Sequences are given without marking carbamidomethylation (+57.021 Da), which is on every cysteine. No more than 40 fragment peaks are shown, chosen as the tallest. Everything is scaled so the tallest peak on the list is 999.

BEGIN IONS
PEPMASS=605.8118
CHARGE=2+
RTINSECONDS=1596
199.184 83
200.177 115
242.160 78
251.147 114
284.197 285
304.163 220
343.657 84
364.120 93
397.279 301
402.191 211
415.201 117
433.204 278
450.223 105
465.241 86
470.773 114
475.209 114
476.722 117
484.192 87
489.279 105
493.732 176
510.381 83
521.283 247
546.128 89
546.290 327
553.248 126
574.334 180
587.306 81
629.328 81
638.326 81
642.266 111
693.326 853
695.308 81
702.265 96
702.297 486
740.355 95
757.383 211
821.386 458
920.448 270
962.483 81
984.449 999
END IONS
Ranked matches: {"LIYQM(ox)IEER": "confident, 99%"}
PTMs: oxidation on M5
Precursor mass error: +2.2 ppm
Explained intensity: 50%
Cleavages seen: 6 of 8
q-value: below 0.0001
Neutral mass: 1209.609 Da
Order not fixed by the main ion series: E8-R9
Peak labels: 199.184: a2, 304.163: y2, 402.191: y6-H2O++, 433.204: y3, 546.290: y4, 629.328: y5-CH4SO, 693.326: y5, 757.383: y6-CH4SO, 821.386: y6, 920.448: y7-CH4SO, 984.449: y7

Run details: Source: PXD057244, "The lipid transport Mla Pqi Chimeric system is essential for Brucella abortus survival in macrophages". Species of origin: Brucella abortus. Conditions of this sample: material: cell lysate; extract: Strep-tag affinity pull-down of MpcA (MagStrep XT beads). Enzymatic digestion was performed using trypsin. Mass spectrometer: timsTOF Pro.